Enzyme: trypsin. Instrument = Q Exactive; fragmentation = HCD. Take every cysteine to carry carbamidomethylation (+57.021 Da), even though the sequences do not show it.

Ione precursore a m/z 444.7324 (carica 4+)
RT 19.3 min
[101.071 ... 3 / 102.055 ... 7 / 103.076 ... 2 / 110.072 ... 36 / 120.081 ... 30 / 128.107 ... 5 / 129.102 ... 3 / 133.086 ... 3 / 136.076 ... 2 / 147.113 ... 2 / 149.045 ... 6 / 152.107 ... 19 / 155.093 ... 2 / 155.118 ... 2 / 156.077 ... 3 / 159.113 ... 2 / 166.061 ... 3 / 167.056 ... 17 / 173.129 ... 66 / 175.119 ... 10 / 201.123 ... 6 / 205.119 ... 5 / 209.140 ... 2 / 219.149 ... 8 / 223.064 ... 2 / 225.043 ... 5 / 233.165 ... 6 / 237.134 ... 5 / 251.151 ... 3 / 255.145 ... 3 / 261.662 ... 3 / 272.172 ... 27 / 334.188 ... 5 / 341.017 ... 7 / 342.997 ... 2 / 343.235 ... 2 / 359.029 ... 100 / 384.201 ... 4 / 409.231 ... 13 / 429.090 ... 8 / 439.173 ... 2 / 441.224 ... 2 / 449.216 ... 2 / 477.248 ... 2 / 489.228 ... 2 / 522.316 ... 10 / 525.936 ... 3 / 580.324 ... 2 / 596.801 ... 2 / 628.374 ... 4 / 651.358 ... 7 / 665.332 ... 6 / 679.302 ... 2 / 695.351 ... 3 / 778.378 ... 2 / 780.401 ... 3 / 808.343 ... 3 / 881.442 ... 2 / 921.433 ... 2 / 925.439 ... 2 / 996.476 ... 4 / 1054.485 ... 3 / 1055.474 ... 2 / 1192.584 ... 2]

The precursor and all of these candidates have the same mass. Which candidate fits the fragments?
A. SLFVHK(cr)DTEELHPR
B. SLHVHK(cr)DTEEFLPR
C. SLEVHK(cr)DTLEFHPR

A fits best. Matched b and y ions by option: 15 for A, 4 for B and 6 for C.

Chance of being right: 90%
Explained peaks: 173.129 [a2], 110.072 [immonium H], 120.081 [immonium F], 272.172 [y2], 409.231 [y3], 175.119 [y1], 522.316 [y4], 651.358 [y5], 102.055 [immonium E], 665.332 [y10²⁺], 201.123 [b2], 205.119 [y3²⁺], 237.134 [int VH], 334.188 [int HK(cr)], 384.201 [int FVH], 996.476 [y8], 525.936 [y12³⁺], 780.401 [y6], 261.662 [y4²⁺], 251.151 [int LH], 255.145 [y2-NH3], 449.216 [int HK(cr)D], 209.140 [int VH-CO], 441.224 [y7²⁺], 881.442 [y7], 596.801 [y9²⁺], 580.324 [int FVHK(cr)], 477.248 [int ELHP]